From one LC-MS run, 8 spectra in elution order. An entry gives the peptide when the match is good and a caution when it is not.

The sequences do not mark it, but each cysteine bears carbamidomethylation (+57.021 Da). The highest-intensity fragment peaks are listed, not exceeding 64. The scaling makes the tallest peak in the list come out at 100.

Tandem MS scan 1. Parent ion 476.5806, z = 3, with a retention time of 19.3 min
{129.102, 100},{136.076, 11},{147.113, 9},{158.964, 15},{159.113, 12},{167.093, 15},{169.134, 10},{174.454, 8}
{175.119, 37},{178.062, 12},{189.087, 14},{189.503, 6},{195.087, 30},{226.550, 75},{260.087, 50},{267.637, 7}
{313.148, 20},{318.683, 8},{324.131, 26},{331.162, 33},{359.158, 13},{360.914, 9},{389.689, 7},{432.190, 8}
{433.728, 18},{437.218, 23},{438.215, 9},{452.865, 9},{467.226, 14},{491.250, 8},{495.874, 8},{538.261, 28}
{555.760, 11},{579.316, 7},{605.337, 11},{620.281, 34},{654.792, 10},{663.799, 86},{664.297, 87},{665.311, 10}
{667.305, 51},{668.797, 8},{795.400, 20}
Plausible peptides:
  GHELPVKEAYER (confidence 0.99)
Theoretical neutral mass: 1426.7205 Da | Explained intensity: 27%
Peak annotations:
{129.102, 100} = none,{136.076, 11} = Imm-Y,{147.113, 9} = none,{158.964, 15} = none,{159.113, 12} = none,{167.093, 15} = a2,{169.134, 10} = none,{174.454, 8} = none
{175.119, 37} = y1,{178.062, 12} = none,{189.087, 14} = none,{189.503, 6} = none,{195.087, 30} = b2,{226.550, 75} = none,{260.087, 50} = none,{267.637, 7} = b5++
{313.148, 20} = none,{318.683, 8} = none,{324.131, 26} = b3,{331.162, 33} = none,{359.158, 13} = none,{360.914, 9} = none,{389.689, 7} = y6-NH3++,{432.190, 8} = none
{433.728, 18} = none,{437.218, 23} = b4,{438.215, 9} = none,{452.865, 9} = none,{467.226, 14} = y3,{491.250, 8} = none,{495.874, 8} = none,{538.261, 28} = y4
{555.760, 11} = none,{579.316, 7} = none,{605.337, 11} = none,{620.281, 34} = none,{654.792, 10} = none,{663.799, 86} = none,{664.297, 87} = none,{665.311, 10} = none
{667.305, 51} = y5,{668.797, 8} = none,{795.400, 20} = y6

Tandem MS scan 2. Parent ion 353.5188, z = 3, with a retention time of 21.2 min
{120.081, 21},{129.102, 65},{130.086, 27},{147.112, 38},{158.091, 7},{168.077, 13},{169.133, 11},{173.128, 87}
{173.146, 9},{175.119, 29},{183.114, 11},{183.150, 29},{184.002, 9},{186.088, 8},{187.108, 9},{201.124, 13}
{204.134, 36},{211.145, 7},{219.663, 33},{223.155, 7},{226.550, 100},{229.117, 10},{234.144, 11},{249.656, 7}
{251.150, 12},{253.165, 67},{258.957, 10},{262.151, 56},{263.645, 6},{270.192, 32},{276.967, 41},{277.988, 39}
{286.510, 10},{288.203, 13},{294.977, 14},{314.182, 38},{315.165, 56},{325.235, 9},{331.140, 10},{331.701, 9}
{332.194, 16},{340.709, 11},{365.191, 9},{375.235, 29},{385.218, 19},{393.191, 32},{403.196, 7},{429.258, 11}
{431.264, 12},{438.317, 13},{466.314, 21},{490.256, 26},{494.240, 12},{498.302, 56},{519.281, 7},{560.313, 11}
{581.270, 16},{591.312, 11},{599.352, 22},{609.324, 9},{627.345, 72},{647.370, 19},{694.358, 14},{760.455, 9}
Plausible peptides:
  NLHISTMSR (confidence 0.90)
Theoretical neutral mass: 1057.5339 Da | Explained intensity: 12%
Peak annotations:
{120.081, 21} = none,{129.102, 65} = none,{130.086, 27} = none,{147.112, 38} = none,{158.091, 7} = y1-NH3,{168.077, 13} = none,{169.133, 11} = none,{173.128, 87} = none
{173.146, 9} = none,{175.119, 29} = y1,{183.114, 11} = none,{183.150, 29} = none,{184.002, 9} = none,{186.088, 8} = none,{187.108, 9} = none,{201.124, 13} = none
{204.134, 36} = none,{211.145, 7} = none,{219.663, 33} = none,{223.155, 7} = none,{226.550, 100} = none,{229.117, 10} = none,{234.144, 11} = none,{249.656, 7} = none
{251.150, 12} = none,{253.165, 67} = none,{258.957, 10} = none,{262.151, 56} = y2,{263.645, 6} = none,{270.192, 32} = none,{276.967, 41} = none,{277.988, 39} = none
{286.510, 10} = none,{288.203, 13} = none,{294.977, 14} = none,{314.182, 38} = none,{315.165, 56} = none,{325.235, 9} = none,{331.140, 10} = none,{331.701, 9} = none
{332.194, 16} = none,{340.709, 11} = none,{365.191, 9} = b3,{375.235, 29} = none,{385.218, 19} = none,{393.191, 32} = y3,{403.196, 7} = none,{429.258, 11} = none
{431.264, 12} = none,{438.317, 13} = none,{466.314, 21} = none,{490.256, 26} = none,{494.240, 12} = y4,{498.302, 56} = none,{519.281, 7} = none,{560.313, 11} = none
{581.270, 16} = y5,{591.312, 11} = none,{599.352, 22} = none,{609.324, 9} = none,{627.345, 72} = none,{647.370, 19} = none,{694.358, 14} = y6,{760.455, 9} = none

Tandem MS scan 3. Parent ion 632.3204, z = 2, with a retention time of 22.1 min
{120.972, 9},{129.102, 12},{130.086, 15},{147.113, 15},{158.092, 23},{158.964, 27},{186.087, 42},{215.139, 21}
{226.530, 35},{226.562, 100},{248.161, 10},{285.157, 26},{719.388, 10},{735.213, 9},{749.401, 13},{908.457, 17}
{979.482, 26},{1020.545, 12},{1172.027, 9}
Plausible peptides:
  NAVAAGQDYVQK (confidence 0.90)
Theoretical neutral mass: 1262.6255 Da | Explained intensity: 41%
Peak annotations:
{120.972, 9} = none,{129.102, 12} = y1-H2O,{130.086, 15} = y1-NH3,{147.113, 15} = y1,{158.092, 23} = a2,{158.964, 27} = none,{186.087, 42} = b2,{215.139, 21} = none
{226.530, 35} = none,{226.562, 100} = none,{248.161, 10} = none,{285.157, 26} = b3,{719.388, 10} = none,{735.213, 9} = none,{749.401, 13} = none,{908.457, 17} = y8
{979.482, 26} = y9,{1020.545, 12} = none,{1172.027, 9} = none

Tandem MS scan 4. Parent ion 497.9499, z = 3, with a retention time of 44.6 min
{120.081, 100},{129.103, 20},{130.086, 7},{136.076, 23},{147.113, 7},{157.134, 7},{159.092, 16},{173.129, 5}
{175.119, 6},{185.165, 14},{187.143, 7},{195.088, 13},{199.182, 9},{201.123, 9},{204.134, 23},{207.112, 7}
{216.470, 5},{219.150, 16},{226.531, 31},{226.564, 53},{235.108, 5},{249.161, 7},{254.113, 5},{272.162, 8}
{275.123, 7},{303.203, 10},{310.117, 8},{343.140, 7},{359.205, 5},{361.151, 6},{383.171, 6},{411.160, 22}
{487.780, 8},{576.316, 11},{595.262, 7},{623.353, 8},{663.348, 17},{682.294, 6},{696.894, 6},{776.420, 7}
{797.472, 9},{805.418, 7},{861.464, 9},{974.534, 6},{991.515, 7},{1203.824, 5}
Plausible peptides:
  VFSALLNTM(ox)RPVK (confidence 0.90)
Theoretical neutral mass: 1490.8279 Da | Explained intensity: 33%
Peak annotations:
{120.081, 100} = Imm-F,{129.103, 20} = y1-H2O,{130.086, 7} = y1-NH3,{136.076, 23} = none,{147.113, 7} = y1,{157.134, 7} = none,{159.092, 16} = none,{173.129, 5} = none
{175.119, 6} = none,{185.165, 14} = none,{187.143, 7} = none,{195.088, 13} = none,{199.182, 9} = none,{201.123, 9} = none,{204.134, 23} = none,{207.112, 7} = none
{216.470, 5} = none,{219.150, 16} = a2,{226.531, 31} = none,{226.564, 53} = none,{235.108, 5} = none,{249.161, 7} = none,{254.113, 5} = none,{272.162, 8} = SAL internal
{275.123, 7} = none,{303.203, 10} = none,{310.117, 8} = none,{343.140, 7} = none,{359.205, 5} = none,{361.151, 6} = none,{383.171, 6} = none,{411.160, 22} = none
{487.780, 8} = y8++,{576.316, 11} = none,{595.262, 7} = none,{623.353, 8} = y11++,{663.348, 17} = none,{682.294, 6} = none,{696.894, 6} = y12++,{776.420, 7} = none
{797.472, 9} = none,{805.418, 7} = none,{861.464, 9} = y7,{974.534, 6} = y8,{991.515, 7} = none,{1203.824, 5} = none
Another precursor seems to contribute: GHDTPSSFSSWVGK, 3+, precursor 497.90. Ions: b2 195.09, y2 204.13, y3 303.20, b3 310.12, b4 411.16, y5 576.32, y6 663.35

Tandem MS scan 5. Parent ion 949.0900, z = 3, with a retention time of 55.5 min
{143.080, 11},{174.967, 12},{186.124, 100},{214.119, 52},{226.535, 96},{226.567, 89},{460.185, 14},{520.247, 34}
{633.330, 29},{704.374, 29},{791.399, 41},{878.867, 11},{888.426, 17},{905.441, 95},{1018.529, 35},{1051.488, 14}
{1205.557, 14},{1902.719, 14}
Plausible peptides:
  NVMDYGAKGDGTTDDTDAINSAISSGNR (confidence 0.90)
Theoretical neutral mass: 2844.2468 Da | Explained intensity: 63%
Peak annotations:
{143.080, 11} = none,{174.967, 12} = none,{186.124, 100} = a2,{214.119, 52} = b2,{226.535, 96} = none,{226.567, 89} = none,{460.185, 14} = b4,{520.247, 34} = y5
{633.330, 29} = y6,{704.374, 29} = y7,{791.399, 41} = y8,{878.867, 11} = none,{888.426, 17} = y9-NH3,{905.441, 95} = y9,{1018.529, 35} = y10,{1051.488, 14} = none
{1205.557, 14} = none,{1902.719, 14} = none

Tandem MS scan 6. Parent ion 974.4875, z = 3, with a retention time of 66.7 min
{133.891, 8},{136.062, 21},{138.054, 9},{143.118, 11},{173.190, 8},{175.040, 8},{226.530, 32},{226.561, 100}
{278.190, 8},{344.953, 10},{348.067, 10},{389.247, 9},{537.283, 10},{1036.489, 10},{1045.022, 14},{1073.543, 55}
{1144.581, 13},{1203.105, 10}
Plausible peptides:
  GLSCVFAVPHPSSPAAAQAPSNADTVLEK (confidence 0.60)
  something else (confidence 0.40)
Peak annotations:
{133.891, 8} = none,{136.062, 21} = none,{138.054, 9} = none,{143.118, 11} = a2,{173.190, 8} = none,{175.040, 8} = none,{226.530, 32} = none,{226.561, 100} = none
{278.190, 8} = none,{344.953, 10} = none,{348.067, 10} = none,{389.247, 9} = none,{537.283, 10} = none,{1036.489, 10} = none,{1045.022, 14} = none,{1073.543, 55} = y10
{1144.581, 13} = y11,{1203.105, 10} = y24++

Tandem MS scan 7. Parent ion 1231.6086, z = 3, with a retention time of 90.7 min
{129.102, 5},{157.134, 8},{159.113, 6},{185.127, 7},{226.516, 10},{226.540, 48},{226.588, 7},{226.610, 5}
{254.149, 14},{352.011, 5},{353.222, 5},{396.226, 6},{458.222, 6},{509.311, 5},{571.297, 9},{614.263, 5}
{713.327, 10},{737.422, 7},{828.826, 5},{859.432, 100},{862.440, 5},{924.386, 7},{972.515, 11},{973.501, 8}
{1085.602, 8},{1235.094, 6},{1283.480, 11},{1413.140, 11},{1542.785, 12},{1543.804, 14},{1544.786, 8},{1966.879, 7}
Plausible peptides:
  ALSVGVDLICAQGGEGGGHTGDVPCSLLIPACVDAVK (confidence 0.60)
  something else (confidence 0.40)
Peak annotations:
{129.102, 5} = y1-H2O,{157.134, 8} = a2,{159.113, 6} = y3++,{185.127, 7} = b2,{226.516, 10} = none,{226.540, 48} = none,{226.588, 7} = none,{226.610, 5} = none
{254.149, 14} = b3-H2O,{352.011, 5} = none,{353.222, 5} = b4-H2O,{396.226, 6} = none,{458.222, 6} = none,{509.311, 5} = b6-H2O,{571.297, 9} = none,{614.263, 5} = PACVDA internal
{713.327, 10} = none,{737.422, 7} = b8-H2O,{828.826, 5} = none,{859.432, 100} = y8,{862.440, 5} = none,{924.386, 7} = none,{972.515, 11} = y9,{973.501, 8} = none
{1085.602, 8} = y10,{1235.094, 6} = none,{1283.480, 11} = none,{1413.140, 11} = y28++,{1542.785, 12} = y14,{1543.804, 14} = none,{1544.786, 8} = none,{1966.879, 7} = none

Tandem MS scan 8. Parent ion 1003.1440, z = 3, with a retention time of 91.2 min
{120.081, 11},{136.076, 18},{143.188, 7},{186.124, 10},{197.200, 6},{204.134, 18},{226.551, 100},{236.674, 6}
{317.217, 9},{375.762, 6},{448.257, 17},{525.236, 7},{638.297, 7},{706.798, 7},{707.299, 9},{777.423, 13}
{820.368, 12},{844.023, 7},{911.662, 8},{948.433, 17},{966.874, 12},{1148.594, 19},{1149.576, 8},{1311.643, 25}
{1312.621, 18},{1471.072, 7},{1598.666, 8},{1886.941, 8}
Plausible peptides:
  YAYDHGIQTFDTANVYSNGLSEIMLGK (confidence 0.90)
Theoretical neutral mass: 3006.4069 Da | Explained intensity: 48%
Peak annotations:
{120.081, 11} = Imm-F,{136.076, 18} = Imm-Y,{143.188, 7} = none,{186.124, 10} = y2-H2O,{197.200, 6} = none,{204.134, 18} = y2,{226.551, 100} = none,{236.674, 6} = none
{317.217, 9} = y3,{375.762, 6} = none,{448.257, 17} = y4,{525.236, 7} = b9++,{638.297, 7} = none,{706.798, 7} = b12++,{707.299, 9} = b12++ 13C,{777.423, 13} = y7
{820.368, 12} = b7,{844.023, 7} = none,{911.662, 8} = none,{948.433, 17} = b8,{966.874, 12} = none,{1148.594, 19} = y11,{1149.576, 8} = none,{1311.643, 25} = y12
{1312.621, 18} = none,{1471.072, 7} = none,{1598.666, 8} = none,{1886.941, 8} = none

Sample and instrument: Material from Fomitopsis pinicola was analysed. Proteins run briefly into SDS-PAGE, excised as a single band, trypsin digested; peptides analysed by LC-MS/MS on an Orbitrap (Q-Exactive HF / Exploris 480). Digestion enzyme: trypsin. The peptides were measured on Orbitrap Exploris 480.